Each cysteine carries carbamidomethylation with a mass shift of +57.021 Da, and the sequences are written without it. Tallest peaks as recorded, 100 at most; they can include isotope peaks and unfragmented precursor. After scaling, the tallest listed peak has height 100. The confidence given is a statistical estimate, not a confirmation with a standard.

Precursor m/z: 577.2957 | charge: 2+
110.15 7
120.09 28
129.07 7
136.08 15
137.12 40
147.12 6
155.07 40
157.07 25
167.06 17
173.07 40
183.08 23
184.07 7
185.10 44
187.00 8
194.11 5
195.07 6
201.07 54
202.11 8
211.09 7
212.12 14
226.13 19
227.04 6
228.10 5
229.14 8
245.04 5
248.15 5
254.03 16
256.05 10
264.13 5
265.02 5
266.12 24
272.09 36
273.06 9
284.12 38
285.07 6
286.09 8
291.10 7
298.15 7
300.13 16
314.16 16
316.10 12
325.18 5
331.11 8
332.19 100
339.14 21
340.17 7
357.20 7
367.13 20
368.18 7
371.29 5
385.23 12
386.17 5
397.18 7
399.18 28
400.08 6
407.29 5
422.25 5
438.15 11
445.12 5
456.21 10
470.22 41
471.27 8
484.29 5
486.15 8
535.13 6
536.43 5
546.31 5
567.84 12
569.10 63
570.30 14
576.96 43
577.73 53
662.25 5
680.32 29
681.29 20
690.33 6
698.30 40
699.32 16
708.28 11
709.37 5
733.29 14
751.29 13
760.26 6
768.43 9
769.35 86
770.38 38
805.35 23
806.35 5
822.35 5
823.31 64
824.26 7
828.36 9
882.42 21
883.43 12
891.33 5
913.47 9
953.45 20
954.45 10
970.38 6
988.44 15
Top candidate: EAALAEVADEK(+8) - 99%
Modifications: a heavy SILAC label on K11; Elemental formula: C42[13C]6H80N10[15N]2O20; Precursor mass error: +1.3 ppm; Intensity explained: 43%; Cleavages seen: 8 of 10; Organism: Homo sapiens; Observed mass: 1152.577 Da; Stretches of unproven order: E1-A2, E6-V7
Fragment annotation:
| m/z | ion |
|---|---|
| 155.07 | y1 |
| 284.12 | y2 |
| 399.18 | y3 |
| 470.22 | y4 |
| 698.30 | y6 |
| 769.35 | y7 |
| 882.42 | y8 |
| 953.45 | y9 |
| 201.07 | b2 |
| 272.09 | b3 |
| 456.21 | b5 |
| 137.12 | y1-18 |
| 266.12 | y2-18 |
| 680.32 | y6-18 |
| 751.29 | y7-18 |
| 183.08 | b2-18 |
| 254.03 | b3-18 |
| 367.13 | b4-18 |
| 438.15 | b5-18 |
| 173.07 | a2 |
| 357.20 | a4 |
| 385.23 | b4 or y7^2 |
| 400.08 | y3 13C |
| 471.27 | y4 13C |
| 699.32 | y6 13C |
| 770.38 | y7 13C |
| 883.43 | y8 13C |
| 954.45 | y9 13C |

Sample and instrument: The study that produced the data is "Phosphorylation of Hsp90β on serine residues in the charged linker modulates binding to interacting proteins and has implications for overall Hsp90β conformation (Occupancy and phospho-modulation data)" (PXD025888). Origin (species): Homo sapiens. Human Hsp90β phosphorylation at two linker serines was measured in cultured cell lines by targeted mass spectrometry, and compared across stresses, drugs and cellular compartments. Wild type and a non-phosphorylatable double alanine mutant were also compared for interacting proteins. Spectra from Orbitrap Fusion. The fragment scans are low resolution (about ±0.5 m/z).